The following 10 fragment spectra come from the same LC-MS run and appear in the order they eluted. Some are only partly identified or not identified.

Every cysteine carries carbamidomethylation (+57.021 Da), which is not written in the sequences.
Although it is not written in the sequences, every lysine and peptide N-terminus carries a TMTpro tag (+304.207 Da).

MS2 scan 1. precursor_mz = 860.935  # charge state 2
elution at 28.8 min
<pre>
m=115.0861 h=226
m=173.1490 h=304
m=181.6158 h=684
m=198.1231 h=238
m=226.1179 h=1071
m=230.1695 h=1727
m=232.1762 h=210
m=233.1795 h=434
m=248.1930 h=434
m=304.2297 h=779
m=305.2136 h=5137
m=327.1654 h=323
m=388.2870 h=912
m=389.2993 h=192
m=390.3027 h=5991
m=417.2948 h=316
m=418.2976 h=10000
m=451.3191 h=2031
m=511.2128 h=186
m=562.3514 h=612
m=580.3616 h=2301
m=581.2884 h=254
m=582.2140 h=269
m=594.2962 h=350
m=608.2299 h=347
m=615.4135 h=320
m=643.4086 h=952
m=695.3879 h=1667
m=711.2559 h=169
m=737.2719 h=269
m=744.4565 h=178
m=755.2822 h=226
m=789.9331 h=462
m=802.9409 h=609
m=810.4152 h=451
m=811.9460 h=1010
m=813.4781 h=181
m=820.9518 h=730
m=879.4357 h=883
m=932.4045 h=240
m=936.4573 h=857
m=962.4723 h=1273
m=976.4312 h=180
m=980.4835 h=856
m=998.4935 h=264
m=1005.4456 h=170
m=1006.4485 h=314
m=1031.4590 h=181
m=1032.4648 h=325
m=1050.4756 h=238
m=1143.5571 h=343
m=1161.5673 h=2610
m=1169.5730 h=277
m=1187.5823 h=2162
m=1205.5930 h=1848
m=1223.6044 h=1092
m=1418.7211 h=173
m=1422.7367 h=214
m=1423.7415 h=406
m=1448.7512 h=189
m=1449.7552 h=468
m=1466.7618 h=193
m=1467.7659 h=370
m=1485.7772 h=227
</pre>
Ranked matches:
* LPQTS(ph)DDEK: near certain
Molecular formula: C58[13C]14H120N13[15N]4O28P; Matched intensity: 61%; Protein: SRA stem-loop-interacting RNA-binding protein, mitochondrial (SLIRP, Q9GZT3); Protein's organism: Homo sapiens
Peak assignments: 198.1231: int PQ-CO, 226.1179: int PQ, 305.2136: whole tag, 327.1654: int PQT, 390.3027: a1, 418.2976: b1, 451.3191: y1, 562.3514: y2-H2O, 580.3616: y2, 615.4135: a3, 643.4086: b3, 695.3879: y3, 744.4565: b4, 810.4152: y4, 811.9460: precursor-H3PO4 2+, 813.4781: b5-H3PO4, 879.4357: y5-H3PO4, 980.4835: y6-H3PO4, 1205.5930: y8-H3PO4

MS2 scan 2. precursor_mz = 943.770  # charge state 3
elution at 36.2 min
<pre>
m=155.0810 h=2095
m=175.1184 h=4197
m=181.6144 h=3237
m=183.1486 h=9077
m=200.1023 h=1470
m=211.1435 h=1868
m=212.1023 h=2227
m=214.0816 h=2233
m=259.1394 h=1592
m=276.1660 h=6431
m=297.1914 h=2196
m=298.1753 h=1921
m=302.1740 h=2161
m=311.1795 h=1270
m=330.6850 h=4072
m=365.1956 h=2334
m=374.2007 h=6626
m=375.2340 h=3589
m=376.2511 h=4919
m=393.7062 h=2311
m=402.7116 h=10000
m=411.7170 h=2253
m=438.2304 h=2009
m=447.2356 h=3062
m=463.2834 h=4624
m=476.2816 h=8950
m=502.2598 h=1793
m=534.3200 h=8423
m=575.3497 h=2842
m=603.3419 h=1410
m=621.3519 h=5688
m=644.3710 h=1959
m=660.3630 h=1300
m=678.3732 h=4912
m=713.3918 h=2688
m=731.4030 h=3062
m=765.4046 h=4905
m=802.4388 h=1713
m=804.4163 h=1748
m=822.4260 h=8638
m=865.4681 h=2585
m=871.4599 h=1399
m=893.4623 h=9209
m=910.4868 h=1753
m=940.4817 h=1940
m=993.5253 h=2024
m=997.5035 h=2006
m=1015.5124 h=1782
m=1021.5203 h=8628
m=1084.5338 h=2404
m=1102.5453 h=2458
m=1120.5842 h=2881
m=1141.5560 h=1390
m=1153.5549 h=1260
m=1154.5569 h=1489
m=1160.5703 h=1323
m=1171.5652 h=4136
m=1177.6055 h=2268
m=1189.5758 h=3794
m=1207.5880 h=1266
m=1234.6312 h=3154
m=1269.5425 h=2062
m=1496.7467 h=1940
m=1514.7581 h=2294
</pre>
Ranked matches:
* ASASGSGAQVGGPISSGSS(ph)ASS(ph)VTVTR: long shot
* ASASGSGAQVGGPISSGS(ph)SASS(ph)VTVTR: long shot
* ASASGSGAQVGGPISS(ph)GSSASS(ph)VTVTR: long shot
* ASASGSGAQVGGPIS(ph)SGSSASS(ph)VTVTR: long shot
Localization is not certain.
Protein: Prelamin-A/C (LMNA, P02545); Protein's organism: Homo sapiens
Peak assignments, taking the likeliest candidate: 155.0810: int GP, 175.1184: y1, 183.1486: int PI-CO, 200.1023: int AQ, 211.1435: int PI, 212.1023: int GGP, 259.1394: y2-NH3, 276.1660: y2, 298.1753: int PIS, 375.2340: y3, 376.2511: b1, 463.2834: b2, 476.2816: y4, 534.3200: b3, 575.3497: y5, 603.3419: b4-H2O, 621.3519: b4, 644.3710: y6-H3PO4, 660.3630: b5-H2O, 678.3732: b5, 731.4030: y7-H3PO4, 765.4046: b6, 802.4388: y8-H3PO4, 804.4163: b7-H2O, 822.4260: b7, 865.4681: a8, 893.4623: b8, 993.5253: a9, 1021.5203: b9, 1120.5842: b10, 1177.6055: b11, 1234.6312: b12

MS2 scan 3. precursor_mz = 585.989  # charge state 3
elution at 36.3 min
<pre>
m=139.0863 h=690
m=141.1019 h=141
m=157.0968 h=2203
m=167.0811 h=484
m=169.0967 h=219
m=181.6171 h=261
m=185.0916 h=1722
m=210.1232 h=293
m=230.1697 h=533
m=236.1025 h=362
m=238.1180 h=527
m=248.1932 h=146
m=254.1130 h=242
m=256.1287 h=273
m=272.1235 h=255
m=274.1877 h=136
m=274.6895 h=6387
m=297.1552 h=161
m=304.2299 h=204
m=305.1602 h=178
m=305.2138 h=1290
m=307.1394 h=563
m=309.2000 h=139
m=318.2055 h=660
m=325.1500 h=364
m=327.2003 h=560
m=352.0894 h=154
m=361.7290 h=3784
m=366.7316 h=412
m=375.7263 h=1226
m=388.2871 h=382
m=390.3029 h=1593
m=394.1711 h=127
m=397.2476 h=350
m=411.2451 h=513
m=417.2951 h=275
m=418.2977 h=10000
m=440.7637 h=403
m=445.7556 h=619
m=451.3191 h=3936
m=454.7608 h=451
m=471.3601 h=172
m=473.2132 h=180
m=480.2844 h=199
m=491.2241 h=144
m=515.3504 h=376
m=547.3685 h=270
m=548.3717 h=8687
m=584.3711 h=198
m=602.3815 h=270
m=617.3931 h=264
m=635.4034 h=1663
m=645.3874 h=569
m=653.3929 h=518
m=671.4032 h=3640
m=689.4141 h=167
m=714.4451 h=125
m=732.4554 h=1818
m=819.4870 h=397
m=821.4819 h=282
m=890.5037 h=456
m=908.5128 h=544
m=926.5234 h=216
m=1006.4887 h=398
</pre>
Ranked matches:
* LPSS(ph)PASPSPK: very likely
* LPSSPAS(ph)PSPK: long shot
Localization is not certain.
Molecular formula: C63[13C]14H129N14[15N]4O25P; Matched intensity: 75%; Protein: Band 4.1-like protein 1 (EPB41L1, Q9H4G0); Protein's organism: Homo sapiens
Peak assignments, taking the likeliest candidate: 141.1019: int PA-CO, 157.0968: int PS-CO, 167.0811: int PS-H2O, 169.0967: int PA, 185.0916: int PS, 238.1180: int PAS-H2O, 254.1130: int SPS-H2O, 256.1287: int PAS, 272.1235: int SPS, 274.6895: y2 2+, 305.2138: whole tag, 309.2000: y3-H2O 2+, 318.2055: y3 2+, 352.0894: int PSS(ph), 366.7316: y4 2+, 390.3029: a1, 418.2977: b1, 451.3191: y1, 515.3504: b2, 548.3717: y2, 584.3711: b3-H2O, 602.3815: b3, 617.3931: y3-H2O, 635.4034: y3, 671.4032: b4-H3PO4, 714.4451: y4-H2O, 732.4554: y4, 819.4870: y5, 926.5234: b7-H3PO4, 1006.4887: b7-H2O

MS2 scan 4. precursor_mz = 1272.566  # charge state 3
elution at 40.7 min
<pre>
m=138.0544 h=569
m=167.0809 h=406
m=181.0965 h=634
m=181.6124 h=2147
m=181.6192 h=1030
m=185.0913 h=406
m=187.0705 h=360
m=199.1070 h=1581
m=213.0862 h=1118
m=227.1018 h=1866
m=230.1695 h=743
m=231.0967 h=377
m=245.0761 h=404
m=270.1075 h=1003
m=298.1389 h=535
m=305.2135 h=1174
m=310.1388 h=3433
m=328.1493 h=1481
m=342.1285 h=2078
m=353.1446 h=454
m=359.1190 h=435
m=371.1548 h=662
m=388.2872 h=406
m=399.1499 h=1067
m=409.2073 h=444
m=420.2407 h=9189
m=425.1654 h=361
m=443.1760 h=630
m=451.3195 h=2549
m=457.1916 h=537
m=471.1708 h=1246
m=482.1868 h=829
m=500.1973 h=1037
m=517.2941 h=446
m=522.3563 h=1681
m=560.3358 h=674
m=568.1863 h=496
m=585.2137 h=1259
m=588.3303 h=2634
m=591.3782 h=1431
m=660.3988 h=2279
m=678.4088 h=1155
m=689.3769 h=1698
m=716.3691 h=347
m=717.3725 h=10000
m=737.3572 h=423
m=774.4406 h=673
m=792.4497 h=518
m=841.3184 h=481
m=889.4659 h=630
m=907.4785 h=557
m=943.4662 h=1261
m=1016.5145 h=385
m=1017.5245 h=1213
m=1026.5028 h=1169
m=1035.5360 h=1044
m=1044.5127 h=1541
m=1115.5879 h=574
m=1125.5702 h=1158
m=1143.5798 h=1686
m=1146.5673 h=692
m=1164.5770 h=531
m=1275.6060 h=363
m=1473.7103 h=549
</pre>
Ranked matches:
* DPAEPETVPDGETPEDENPTEEGADNSS(ph)AK: very likely
Molecular formula: C142[13C]14H242N35[15N]4O69P; Matched intensity: 80%; Protein: Probable RNA-binding protein 19 (RBM19, Q9Y4C8); Protein's organism: Homo sapiens
Peak assignments: 181.0965: int TP-H2O, 185.0913: int PD-CO, 187.0705: int GE, 199.1070: int TP, 213.0862: int PD, 227.1018: int EP, 231.0967: int ET, 245.0761: int ED, 270.1075: int PDG, 298.1389: int PAE, 305.2135: whole tag, 310.1388: int PET-H2O, 328.1493: int PET, 342.1285: int PED, 359.1190: int DEN, 399.1499: int PDGE, 420.2407: b1, 443.1760: int TPED, 451.3195: y1, 457.1916: int EPET, 471.1708: int PEDE, 500.1973: int PDGET, 517.2941: b2, 522.3563: y2, 560.3358: a3, 585.2137: int PEDEN, 588.3303: b3, 591.3782: y3-H3PO4, 678.4088: y4-H3PO4, 689.3769: a4, 717.3725: b4, 792.4497: y5-H3PO4, 907.4785: y6-H3PO4, 943.4662: b6, 1016.5145: a7, 1026.5028: b7-H2O, 1035.5360: y8-H3PO4, 1044.5127: b7, 1115.5879: a8, 1125.5702: b8-H2O, 1143.5798: b8, 1164.5770: y9-H3PO4

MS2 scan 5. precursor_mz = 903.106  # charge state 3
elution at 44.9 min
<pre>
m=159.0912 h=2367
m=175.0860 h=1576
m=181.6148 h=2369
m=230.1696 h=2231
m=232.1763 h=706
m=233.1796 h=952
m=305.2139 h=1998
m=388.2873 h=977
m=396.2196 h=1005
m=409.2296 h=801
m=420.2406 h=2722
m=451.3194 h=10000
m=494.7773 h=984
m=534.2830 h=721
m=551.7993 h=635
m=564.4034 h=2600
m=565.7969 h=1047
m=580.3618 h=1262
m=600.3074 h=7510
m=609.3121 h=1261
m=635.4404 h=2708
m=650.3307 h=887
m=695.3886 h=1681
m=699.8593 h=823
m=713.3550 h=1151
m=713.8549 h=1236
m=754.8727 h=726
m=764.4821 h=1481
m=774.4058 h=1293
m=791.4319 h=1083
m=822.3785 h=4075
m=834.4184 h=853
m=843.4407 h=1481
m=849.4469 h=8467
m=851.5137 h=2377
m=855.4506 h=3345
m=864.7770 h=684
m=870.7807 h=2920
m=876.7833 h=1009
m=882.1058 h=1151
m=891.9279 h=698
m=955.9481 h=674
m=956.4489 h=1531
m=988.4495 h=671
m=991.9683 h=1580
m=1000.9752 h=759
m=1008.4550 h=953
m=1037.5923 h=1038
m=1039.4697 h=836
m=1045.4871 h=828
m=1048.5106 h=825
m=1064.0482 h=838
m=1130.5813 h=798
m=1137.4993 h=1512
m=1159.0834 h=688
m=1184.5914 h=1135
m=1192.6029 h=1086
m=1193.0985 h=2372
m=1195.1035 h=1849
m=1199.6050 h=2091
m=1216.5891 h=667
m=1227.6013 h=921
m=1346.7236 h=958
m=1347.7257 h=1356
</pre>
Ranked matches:
* DNTRPGANS(ph)PEM(ox)WSEAIK: near certain
Molecular formula: C100[13C]14H182N27[15N]4O40PS; Matched intensity: 43%; Protein: ATP-dependent RNA helicase DDX1 (DDX1, Q92499); Protein's organism: Homo sapiens
Peak assignments: 159.0912: immonium W, 305.2139: whole tag, 396.2196: b4 2+, 420.2406: b1, 451.3194: y1, 534.2830: b2, 564.4034: y2, 565.7969: b8 2+, 600.3074: b9-H3PO4 2+, 635.4404: y3, 713.3550: b11-H3PO4 2+, 713.8549: b11-H3PO4 2+ iso1, 764.4821: y4, 774.4058: b4-NH3, 791.4319: b4, 851.5137: y5, 1037.5923: y6, 1130.5813: b8, 1199.6050: b9-H3PO4, 1346.7236: y9-CH4SO, 1347.7257: y9-CH4SO iso1

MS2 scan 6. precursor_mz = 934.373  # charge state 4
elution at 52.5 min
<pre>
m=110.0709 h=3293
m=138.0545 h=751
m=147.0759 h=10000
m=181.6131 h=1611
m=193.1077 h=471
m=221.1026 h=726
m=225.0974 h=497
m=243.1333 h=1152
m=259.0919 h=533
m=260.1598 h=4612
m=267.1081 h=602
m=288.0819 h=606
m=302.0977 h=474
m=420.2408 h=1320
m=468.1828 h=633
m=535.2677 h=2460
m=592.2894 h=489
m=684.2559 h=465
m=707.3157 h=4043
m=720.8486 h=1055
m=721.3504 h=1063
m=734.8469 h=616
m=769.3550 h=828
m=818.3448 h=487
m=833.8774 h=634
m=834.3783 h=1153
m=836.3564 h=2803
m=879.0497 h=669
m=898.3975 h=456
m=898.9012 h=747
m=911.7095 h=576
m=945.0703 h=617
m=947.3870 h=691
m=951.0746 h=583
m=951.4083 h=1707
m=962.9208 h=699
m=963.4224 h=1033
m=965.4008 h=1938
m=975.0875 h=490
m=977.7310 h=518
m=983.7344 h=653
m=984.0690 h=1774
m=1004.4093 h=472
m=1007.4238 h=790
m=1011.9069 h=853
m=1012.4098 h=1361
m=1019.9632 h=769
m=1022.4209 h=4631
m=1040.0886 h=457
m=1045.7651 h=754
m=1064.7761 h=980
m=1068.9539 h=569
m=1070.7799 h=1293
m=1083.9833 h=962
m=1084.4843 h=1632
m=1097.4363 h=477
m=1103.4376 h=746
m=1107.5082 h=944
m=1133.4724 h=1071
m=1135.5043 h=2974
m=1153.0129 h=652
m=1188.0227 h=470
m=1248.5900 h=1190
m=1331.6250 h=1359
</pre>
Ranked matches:
* DDGDEEGLLT(ph)HS(ph)EEELEHSQDTDADDGALQ: very likely
Molecular formula: C138[13C]7H223N37[15N]2O72P2; Matched intensity: 62%; Protein: RNA-binding protein Raly (RALY, Q9UKM9); Protein's organism: Homo sapiens
Peak assignments: 110.0709: immonium H, 147.0759: y1, 225.0974: int HS, 243.1333: y2-NH3, 259.0919: int EE, 260.1598: y2, 267.1081: int EH, 288.0819: int DGD, 302.0977: int GDE, 420.2408: b1, 468.1828: int HSQD, 535.2677: b2, 592.2894: b3, 707.3157: b4, 734.8469: b11-H3PO4 2+, 818.3448: b5-H2O, 836.3564: b5, 947.3870: b6-H2O, 965.4008: b6, 1004.4093: b7-H2O, 1011.9069: b15-H3PO4 2+, 1012.4098: b15-H3PO4 2+ iso1, 1022.4209: b7, 1107.5082: a8, 1135.5043: b8, 1248.5900: b9, 1331.6250: b10-H3PO4

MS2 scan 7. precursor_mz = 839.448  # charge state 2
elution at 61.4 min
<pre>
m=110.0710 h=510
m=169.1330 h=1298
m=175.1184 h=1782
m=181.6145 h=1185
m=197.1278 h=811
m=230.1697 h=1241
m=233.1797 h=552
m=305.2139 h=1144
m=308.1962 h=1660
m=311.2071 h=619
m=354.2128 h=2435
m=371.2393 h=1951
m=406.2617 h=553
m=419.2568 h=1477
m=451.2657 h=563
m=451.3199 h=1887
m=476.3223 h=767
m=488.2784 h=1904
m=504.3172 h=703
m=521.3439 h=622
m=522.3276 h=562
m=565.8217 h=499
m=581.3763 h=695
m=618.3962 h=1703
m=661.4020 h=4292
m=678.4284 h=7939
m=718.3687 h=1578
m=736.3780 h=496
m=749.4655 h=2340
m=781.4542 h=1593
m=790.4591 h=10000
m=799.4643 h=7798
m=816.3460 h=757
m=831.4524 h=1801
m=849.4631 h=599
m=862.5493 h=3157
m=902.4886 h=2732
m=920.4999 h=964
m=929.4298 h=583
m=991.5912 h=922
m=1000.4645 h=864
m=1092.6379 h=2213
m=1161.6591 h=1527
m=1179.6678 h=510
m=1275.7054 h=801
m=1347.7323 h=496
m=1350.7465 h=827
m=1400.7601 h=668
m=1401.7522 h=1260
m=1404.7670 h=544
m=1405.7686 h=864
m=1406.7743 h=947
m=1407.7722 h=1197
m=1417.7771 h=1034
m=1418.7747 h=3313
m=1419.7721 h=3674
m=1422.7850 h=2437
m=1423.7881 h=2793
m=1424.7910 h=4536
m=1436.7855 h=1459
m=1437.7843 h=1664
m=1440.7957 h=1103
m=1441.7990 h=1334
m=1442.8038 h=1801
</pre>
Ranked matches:
* NS(ph)TELAPPLPVR: near certain
Molecular formula: C65[13C]7H122N17[15N]2O24P; Matched intensity: 50%; Protein: Dedicator of cytokinesis protein 5 (DOCK5, Q9H7D0); Protein's organism: Homo sapiens
Peak assignments: 169.1330: int PV-CO, 175.1184: y1, 197.1278: int PV, 305.2139: whole tag, 308.1962: int PPL, 354.2128: y3-NH3, 371.2393: y3, 419.2568: b1, 488.2784: b2-H3PO4, 504.3172: int PPLPV, 581.3763: y5, 661.4020: y6-NH3, 678.4284: y6, 718.3687: b4-H3PO4, 749.4655: y7, 790.4591: precursor-H3PO4 2+, 816.3460: b4, 831.4524: b5-H3PO4, 862.5493: y8, 902.4886: b6-H3PO4, 929.4298: b5, 991.5912: y9, 1000.4645: b6, 1092.6379: y10, 1161.6591: y11-H3PO4

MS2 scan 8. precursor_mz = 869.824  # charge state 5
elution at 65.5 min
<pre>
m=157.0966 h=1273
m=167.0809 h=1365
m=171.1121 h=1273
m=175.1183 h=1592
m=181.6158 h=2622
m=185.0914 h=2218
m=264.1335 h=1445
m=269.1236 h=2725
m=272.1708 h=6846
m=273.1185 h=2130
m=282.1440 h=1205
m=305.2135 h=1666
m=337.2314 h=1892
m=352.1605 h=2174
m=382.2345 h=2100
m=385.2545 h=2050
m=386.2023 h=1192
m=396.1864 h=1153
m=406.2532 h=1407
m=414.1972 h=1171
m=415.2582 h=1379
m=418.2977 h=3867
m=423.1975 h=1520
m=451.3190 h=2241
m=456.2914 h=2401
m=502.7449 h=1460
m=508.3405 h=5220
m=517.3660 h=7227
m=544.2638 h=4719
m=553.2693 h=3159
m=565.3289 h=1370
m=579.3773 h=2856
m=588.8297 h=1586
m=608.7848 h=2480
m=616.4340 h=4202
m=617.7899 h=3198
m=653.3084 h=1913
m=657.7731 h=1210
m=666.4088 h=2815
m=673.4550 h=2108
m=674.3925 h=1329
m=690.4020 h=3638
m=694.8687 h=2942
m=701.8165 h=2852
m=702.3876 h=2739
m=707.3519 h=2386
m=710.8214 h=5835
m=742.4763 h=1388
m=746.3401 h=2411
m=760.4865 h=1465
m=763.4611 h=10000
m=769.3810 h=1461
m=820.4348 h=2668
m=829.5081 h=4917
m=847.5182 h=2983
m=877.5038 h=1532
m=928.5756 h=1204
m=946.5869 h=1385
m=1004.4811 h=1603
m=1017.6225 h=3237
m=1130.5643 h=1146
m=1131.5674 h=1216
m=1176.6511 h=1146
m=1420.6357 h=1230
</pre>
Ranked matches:
* IVVGSSVAPGNTAPS(ph)PSSPTSPTSDATTSLEM(ox)NNPHAIPR: long shot
* IVVGSSVAPGNTAPSPSS(ph)PTSPTSDATTSLEM(ox)NNPHAIPR: long shot
* IVVGSSVAPGNTAPSPSSPTS(ph)PTSDATTSLEM(ox)NNPHAIPR: long shot
* IVVGSSVAPGNTAPSPSSPTSPTSDATTS(ph)LEM(ox)NNPHAIPR: long shot
Localization is not certain.
Peak assignments, taking the likeliest candidate: 175.1183: y1, 269.1236: int PGN, 272.1708: y2, 273.1185: int GNT, 305.2135: whole tag, 385.2545: y3, 418.2977: b1, 456.2914: y4, 517.3660: b2, 616.4340: b3, 673.4550: b4, 690.4020: y6, 742.4763: b5-H2O, 760.4865: b5, 829.5081: b6-H2O, 847.5182: b6, 928.5756: b7-H2O, 946.5869: b7, 1017.6225: b8, 1130.5643: y10-CH4SO, 1131.5674: y10-CH4SO iso1

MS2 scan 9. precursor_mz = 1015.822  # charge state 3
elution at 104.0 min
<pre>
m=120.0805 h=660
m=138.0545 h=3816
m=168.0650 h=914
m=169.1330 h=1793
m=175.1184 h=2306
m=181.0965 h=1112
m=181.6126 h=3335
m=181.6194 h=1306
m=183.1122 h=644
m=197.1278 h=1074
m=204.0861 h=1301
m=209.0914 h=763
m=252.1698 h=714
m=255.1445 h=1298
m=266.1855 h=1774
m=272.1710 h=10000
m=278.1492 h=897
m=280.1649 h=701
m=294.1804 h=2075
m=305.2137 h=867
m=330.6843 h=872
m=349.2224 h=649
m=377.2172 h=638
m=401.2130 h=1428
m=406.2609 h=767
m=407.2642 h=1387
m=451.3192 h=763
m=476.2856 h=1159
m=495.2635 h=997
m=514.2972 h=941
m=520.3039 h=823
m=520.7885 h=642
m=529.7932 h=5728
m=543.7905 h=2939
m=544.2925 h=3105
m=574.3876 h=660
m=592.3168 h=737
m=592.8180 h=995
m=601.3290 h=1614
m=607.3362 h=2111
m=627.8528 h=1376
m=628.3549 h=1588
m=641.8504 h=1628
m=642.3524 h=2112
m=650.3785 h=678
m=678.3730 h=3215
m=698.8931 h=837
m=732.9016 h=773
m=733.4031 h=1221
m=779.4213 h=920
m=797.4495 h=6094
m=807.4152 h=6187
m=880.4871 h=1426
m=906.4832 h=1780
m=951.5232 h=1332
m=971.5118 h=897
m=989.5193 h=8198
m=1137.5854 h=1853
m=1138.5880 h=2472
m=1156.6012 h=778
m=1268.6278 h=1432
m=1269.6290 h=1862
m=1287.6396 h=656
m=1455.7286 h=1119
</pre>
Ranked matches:
* TNSAEVT(ph)PPVLSVMGEAT(ph)PVSIEPR: near certain
Molecular formula: C119[13C]7H212N30[15N]2O48P2S; Matched intensity: 56%; Protein: Mitotic deacetylase-associated SANT domain protein (MIDEAS, Q6PJG2); Protein's organism: Homo sapiens
Peak assignments: 169.1330: int PV-CO, 175.1184: y1, 197.1278: int PV, 255.1445: y2-NH3, 272.1710: y2, 294.1804: int PPV, 305.2137: whole tag, 401.2130: y3, 406.2609: b1, 407.2642: int PPVL, 514.2972: y4, 520.3039: b2, 601.3290: y5, 607.3362: b3, 650.3785: a4, 678.3730: b4, 779.4213: a5, 797.4495: y7, 807.4152: b5, 880.4871: y8-H3PO4, 906.4832: b6, 951.5232: y9-H3PO4, 989.5193: b7-H3PO4, 1137.5854: y11-H3PO4, 1138.5880: y11-H3PO4 iso1, 1268.6278: y12-H3PO4, 1269.6290: y12-H3PO4 iso1

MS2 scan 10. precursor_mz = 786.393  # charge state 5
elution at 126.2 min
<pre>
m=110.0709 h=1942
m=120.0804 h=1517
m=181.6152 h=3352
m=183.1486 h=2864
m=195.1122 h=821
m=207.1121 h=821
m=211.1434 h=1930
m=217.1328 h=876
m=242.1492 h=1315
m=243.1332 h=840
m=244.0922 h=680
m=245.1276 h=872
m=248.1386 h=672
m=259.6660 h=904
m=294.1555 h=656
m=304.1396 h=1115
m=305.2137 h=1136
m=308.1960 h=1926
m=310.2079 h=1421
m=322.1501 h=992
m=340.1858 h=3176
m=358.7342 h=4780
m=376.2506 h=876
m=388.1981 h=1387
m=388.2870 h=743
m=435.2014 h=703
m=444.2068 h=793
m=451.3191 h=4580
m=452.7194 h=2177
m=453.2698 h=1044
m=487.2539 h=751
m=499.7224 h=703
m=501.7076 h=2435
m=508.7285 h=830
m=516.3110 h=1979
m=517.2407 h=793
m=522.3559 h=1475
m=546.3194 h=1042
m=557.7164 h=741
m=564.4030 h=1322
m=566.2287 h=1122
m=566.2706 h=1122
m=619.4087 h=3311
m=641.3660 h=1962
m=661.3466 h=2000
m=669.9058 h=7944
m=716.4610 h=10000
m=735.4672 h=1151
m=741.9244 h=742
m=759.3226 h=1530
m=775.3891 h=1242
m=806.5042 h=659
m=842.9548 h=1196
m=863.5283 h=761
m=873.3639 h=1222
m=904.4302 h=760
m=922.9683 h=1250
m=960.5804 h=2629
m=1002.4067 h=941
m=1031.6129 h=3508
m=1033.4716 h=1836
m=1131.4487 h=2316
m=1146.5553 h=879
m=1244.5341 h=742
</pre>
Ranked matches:
* AS(ph)TDNEELLQFPLELCSDSLPSHPFPPAK: likely
* AST(ph)DNEELLQFPLELCSDSLPSHPFPPAK: long shot
Localization is not certain.
Protein: C2 domain-containing protein 5 (C2CD5, Q86YS7); Protein's organism: Homo sapiens
Peak assignments, taking the likeliest candidate: 110.0709: immonium H, 120.0804: immonium F, 183.1486: int PL-CO, 195.1122: int PP, 211.1434: int PL, 217.1328: int FP-CO, 242.1492: int LQ, 243.1332: int EL, 244.0922: int NE, 245.1276: int FP, 304.1396: int PSH-H2O, 305.2137: whole tag, 310.2079: y3 2+, 322.1501: int PSH, 340.1858: int PLE, 358.7342: y4 2+, 376.2506: b1, 451.3191: y1, 453.2698: int PLEL, 487.2539: int FPLE, 522.3559: y2, 546.3194: b3-H3PO4, 566.2706: int PSHPF, 619.4087: y3, 641.3660: y9 2+, 661.3466: b4-H3PO4, 716.4610: y4, 759.3226: b4, 775.3891: b5-H3PO4, 863.5283: y5, 873.3639: b5, 904.4302: b6-H3PO4, 960.5804: y6, 1002.4067: b6, 1033.4716: b7-H3PO4, 1131.4487: b7, 1146.5553: b8-H3PO4, 1244.5341: b8

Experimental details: Biological source: Homo sapiens. Recorded for this sample: strain: RPE1; material: cells; tmt mix: wild type and Cdh1 mutant, barasertib and untreated. The protease here was trypsin. Spectra were acquired by HCD fragmentation; the instrument was Orbitrap Eclipse.